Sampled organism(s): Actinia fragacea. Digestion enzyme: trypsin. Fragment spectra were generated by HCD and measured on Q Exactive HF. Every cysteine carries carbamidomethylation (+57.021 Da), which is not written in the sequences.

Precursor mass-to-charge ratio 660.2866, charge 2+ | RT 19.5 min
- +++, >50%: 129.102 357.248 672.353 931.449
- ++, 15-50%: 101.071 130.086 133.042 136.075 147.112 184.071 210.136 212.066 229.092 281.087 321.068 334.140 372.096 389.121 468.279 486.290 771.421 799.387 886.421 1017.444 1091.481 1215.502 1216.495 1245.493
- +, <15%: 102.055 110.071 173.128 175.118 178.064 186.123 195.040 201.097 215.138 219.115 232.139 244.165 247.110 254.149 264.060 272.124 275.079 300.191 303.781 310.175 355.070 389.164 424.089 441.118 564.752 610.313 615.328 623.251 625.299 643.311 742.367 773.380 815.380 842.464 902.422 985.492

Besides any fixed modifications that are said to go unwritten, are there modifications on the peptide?
Nope.

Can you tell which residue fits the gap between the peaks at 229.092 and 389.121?
They sit 160.029 apart, and that matches cysteine (C) with carbamidomethylation (residue mass 160.031).

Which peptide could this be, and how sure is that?
NNCCVGEEPIK
P(correct): 0.99

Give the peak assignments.
* 102.055 = Imm-E
* 129.102 = y1-H2O+
* 130.086 = y1-NH3+
* 133.042 = Imm-C(cam)
* 147.112 = y1+
* 201.097 = a2+
* 212.066 = b2-NH3+
* 229.092 = b2+
* 275.079 = internal-NC
* 321.068 = internal-CC
* 357.248 = y3+
* 372.096 = b3-NH3+
* 389.121 = b3+
* 468.279 = y4-H2O+
* 486.290 = y4+
* 615.328 = y5+
* 672.353 = y6+
* 771.421 = y7+
* 931.449 = y8+
* 1091.481 = y9+

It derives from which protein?
Pancreatic secretory granule membrane major glycoprotein GP2-like (LOC116300795, A0A6P8IFQ9, Actinia tenebrosa), residues 217 to 227.

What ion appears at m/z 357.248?
For m/z 357.248, the assignment is y3+: the last 3 residues (PIK), charge 1+.

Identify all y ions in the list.
y1, y3, y4, y5, y6, y7, y8 and y9.